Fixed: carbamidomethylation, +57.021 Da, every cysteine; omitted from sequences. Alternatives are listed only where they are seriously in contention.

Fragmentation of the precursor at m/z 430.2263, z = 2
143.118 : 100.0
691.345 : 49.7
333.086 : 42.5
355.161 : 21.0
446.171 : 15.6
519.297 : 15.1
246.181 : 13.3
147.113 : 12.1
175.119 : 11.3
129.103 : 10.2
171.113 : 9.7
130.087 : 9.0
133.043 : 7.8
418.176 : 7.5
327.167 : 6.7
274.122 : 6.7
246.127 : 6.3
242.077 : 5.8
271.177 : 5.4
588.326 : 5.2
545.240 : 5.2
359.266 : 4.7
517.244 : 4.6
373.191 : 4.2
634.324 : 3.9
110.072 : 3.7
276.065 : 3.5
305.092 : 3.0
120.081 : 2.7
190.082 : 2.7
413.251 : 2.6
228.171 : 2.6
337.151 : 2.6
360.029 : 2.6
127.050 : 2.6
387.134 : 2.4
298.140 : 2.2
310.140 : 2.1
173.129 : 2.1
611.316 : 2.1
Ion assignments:
* 175.12 = y1
* 588.33 = y5
Match: GDVGAWVR
How sure: probable, 90%
Could also be: none
Theoretical neutral mass: 858.4348 Da
Share of listed intensity explained: 4%
Backbone bonds with an ion: 2 of 7
Protein: Tubulin-specific chaperone D (Tbcd, Q8BYA0)
Protein's organism: Mus musculus
Order taken from the database: G1-V3, G4-V7

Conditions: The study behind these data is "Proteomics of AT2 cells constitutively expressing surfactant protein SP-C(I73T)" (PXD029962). Biological source: Mus musculus. Conditions of this sample: strain: C57BL/6J; material: isolated lung alveolar type 2 cells; genotype: Sftpc I73T knock-in (I73T/CreERT). The protease used was trypsin. The spectra come from Q Exactive HF, and fragmentation was by HCD.